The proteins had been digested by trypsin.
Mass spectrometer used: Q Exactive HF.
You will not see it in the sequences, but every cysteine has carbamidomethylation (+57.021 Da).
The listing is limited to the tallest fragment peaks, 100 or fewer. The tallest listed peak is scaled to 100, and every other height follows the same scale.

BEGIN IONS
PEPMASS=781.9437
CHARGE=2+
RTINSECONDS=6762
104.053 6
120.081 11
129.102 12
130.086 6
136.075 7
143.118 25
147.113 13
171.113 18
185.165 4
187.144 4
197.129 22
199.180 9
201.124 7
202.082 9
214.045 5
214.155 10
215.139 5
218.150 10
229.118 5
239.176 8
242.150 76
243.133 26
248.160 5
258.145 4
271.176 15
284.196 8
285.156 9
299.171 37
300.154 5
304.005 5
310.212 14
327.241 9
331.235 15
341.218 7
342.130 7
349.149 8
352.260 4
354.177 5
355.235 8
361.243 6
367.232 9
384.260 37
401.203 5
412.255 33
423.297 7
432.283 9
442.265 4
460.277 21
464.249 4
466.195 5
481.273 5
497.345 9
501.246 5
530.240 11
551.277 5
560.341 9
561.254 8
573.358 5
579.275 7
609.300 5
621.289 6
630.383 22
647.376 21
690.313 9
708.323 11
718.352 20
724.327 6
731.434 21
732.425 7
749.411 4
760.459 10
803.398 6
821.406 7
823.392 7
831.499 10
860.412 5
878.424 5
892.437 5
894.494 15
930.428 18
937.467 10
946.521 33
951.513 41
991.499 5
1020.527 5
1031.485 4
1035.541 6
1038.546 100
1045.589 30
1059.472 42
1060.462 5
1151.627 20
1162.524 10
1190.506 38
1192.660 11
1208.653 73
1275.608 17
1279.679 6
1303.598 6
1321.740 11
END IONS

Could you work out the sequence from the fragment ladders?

In neutral form, the 2+ precursor at m/z 781.9437 has a mass of 1561.873 Da.

y ions: C-terminus first, starting mass water plus a proton (19.018):
y1 147.113: +128.095 = K
y2 218.150: +71.037 = A
y3 331.235: +113.085 = L/I
y4 460.277: +129.042 = E
y5 573.358: +113.081 = L/I
y6 630.383: +57.025 = G
y7 731.434: +101.051 = T
y8 894.494: +163.060 = Y
y9 951.513: +57.019 = G
y10 1038.546: +87.033 = S
y11 1151.627: +113.081 = L/I
y12 1208.653: +57.026 = G
y13 1321.740: +113.087 = L/I
Mass difference, last y ion to MH+: 241.14 = a gap that may be L/I + Q (this step gives no order)

b ions, from the N-terminus, starting at a proton (1.007):
b? 242.150: +241.143 = a gap that may be L/I + Q (this step gives no order)
b? 355.235: +113.085 = L/I
b? 412.255: +57.020 = G

The steps fix [gap 241.143]LGLSGYTGLELAK, where a mass stands for residues that they leave open. Leu and Ile weigh the same, so both are written L.

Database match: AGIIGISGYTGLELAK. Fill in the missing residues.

- AGI: calculated 241.143, observed 241.143
Peptide mass: 1561.872 Da (calculated).

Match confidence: very high, 99%
Assigned peaks: y10 = 1038.546 | b3 = 242.150 | y12 = 1208.653 | y9 = 951.513 | a5 = 384.260 | b5 = 412.255 | y6 = 630.383 | y4 = 460.277 | y7 = 731.434 | y11 = 1151.627 | y8 = 894.494 | y3 = 331.235 | y1 = 147.113 | y1-H2O = 129.102 | y13 = 1321.740 | a3 = 214.155 | y2 = 218.150 | a4 = 327.241 | b4 = 355.235 | int. GII = 284.196 | immonium Y = 136.075 | int. GIIG = 341.218 | y2-NH3 = 201.124 | y1-NH3 = 130.086 | int. TGLE = 401.203 | y10-H2O = 1020.527 | int. GLE = 300.154 | y5 = 573.358 | int. GIS = 258.145 | y4-H2O = 442.265
Likely also present: AVRDFEPDEMIEL, charge 2, m/z 782.37; its peaks: b2 = 171.113 | b6 = 718.352 | b8 = 930.428 | b9 = 1059.472 | b11 = 1303.598